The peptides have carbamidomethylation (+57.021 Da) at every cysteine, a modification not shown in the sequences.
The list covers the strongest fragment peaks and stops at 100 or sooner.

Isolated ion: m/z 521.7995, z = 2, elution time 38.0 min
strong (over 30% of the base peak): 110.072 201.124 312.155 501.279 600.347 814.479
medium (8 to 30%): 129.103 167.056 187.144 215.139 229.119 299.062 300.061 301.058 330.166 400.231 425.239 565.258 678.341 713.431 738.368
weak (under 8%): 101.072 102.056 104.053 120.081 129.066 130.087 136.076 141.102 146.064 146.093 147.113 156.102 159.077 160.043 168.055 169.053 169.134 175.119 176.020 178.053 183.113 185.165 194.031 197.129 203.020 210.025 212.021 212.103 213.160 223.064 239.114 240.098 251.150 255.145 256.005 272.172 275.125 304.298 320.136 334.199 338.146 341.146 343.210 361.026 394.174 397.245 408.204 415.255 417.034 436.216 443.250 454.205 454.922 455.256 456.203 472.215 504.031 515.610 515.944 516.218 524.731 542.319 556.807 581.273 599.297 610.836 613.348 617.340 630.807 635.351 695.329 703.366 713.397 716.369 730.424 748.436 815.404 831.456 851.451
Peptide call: N(deam)ITIVTGAPR (99%)
Mods: deamidation on N1; Molecular formula: C45H79N13O15; Precursor error: +2.5 ppm; Share of listed intensity explained: 58%; Species: Homo sapiens
Annotated peaks: int GA-CO (101.07); int GA (129.07); int TG (159.08); y1 (175.12); int IV-CO (185.17); int IT-CO (187.14); int IT-H2O (197.13); a2 (201.12); int IV (213.16); int IT (215.14); b2 (229.12); y2-NH3 (255.15); y2 (272.17); b3-H2O (312.16); b3 (330.17); y3 (343.21); y4 (400.23); a4 (415.26); b4-H2O (425.24); b4 (443.25); y5 (501.28); b5 (542.32); y6 (600.35); y7 (713.43); y8 (814.48); b9-NH3 (851.45)

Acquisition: Sample source (organism): Homo sapiens. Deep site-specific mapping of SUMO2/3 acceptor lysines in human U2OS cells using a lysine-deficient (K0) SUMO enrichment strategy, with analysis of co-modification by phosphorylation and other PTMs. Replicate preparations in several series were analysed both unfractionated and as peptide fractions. Sample conditions: strain: U2OS; material: cells; method: Q Exactive HF; fraction: F3. Proteolysis was carried out with trypsin. Dissociation method: HCD.